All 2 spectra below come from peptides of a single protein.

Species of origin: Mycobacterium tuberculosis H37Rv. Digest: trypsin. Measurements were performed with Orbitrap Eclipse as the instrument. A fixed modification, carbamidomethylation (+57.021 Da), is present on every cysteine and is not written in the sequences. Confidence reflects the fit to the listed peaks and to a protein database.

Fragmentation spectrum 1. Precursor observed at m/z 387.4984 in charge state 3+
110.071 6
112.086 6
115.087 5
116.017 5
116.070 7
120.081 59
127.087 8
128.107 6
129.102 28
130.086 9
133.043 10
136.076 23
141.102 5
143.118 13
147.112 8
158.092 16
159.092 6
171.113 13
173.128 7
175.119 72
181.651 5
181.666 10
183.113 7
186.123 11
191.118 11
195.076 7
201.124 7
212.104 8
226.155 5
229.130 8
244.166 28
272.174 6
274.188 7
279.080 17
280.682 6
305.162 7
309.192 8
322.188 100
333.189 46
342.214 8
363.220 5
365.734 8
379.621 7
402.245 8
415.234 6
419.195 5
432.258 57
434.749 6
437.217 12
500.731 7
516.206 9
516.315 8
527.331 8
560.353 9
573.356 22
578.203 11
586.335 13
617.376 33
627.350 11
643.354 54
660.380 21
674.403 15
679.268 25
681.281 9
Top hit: CYRDEDFR (very strong)
Ions assigned:
ion	m/z
y_1 +R	175.119
y_2 +F	322.188
y_3 +D	437.217
y_5 +DE	681.281
y_6++ +R	419.195
y_7++ +Y	500.731
y_1-NH3	158.092
y_2-NH3	305.162
b_4-NH3	578.203
a_1	133.043
internal RDED	516.206
imm. R-NH3	112.086
imm. F	120.081
imm. Y	136.076

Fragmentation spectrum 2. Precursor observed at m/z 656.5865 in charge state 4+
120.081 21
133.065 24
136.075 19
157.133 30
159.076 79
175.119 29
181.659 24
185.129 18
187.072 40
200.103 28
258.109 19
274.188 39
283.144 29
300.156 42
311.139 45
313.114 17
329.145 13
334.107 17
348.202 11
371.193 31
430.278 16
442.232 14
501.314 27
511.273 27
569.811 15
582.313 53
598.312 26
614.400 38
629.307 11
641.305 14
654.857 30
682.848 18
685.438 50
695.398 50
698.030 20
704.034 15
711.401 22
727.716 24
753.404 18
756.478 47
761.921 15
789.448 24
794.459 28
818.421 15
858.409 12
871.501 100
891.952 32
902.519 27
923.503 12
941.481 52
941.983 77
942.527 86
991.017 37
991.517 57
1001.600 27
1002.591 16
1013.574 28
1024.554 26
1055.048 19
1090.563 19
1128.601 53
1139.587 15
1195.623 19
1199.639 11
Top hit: DASGIAQVVFRDPQDTEVLAQAHR (very strong)
Ions assigned:
ion	m/z
y_1 +R	175.119
y_4 +QAH	511.273
y_5 +A	582.313
y_6 +L	695.398
y_6++	348.202
y_7 +V	794.459
y_8 +E	923.503
y_9 +T	1024.554
y_10 +D	1139.587
y_12++ +PQ	682.848
y_14++ +RD	818.421
y_15++ +F	891.952
y_16++ +V	941.481
y_17++ +V	991.017
y_18++ +Q	1055.048
y_19++ +A	1090.563
b_2 +DA	187.072
y_5-NH3++	283.144
b_4-H2O	313.114
a_2	159.076
imm. F	120.081
y_16++ iso1	941.983
y_17++ iso1	991.517
Probably co-isolated: LADAADAALAAALR, 2+, precursor 656.87. Ions: b_2 185.129, b_3 300.156, b_4 371.193, y_4 430.278, b_5 442.232, y_5 501.314, y_6 614.400, y_7 685.438, y_8 756.478, y_9 871.501, y_11 1013.574, y_12 1128.601, y_13 1199.639

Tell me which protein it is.
Aspartate--tRNA(Asp/Asn) ligase (aspS, P9WFW3).

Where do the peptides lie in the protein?
DASGIAQVVFRDPQDTEVLAQAHR (41-64), CYRDEDFR (217-224).

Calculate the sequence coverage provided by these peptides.
Covered residues: 32/594 (5%).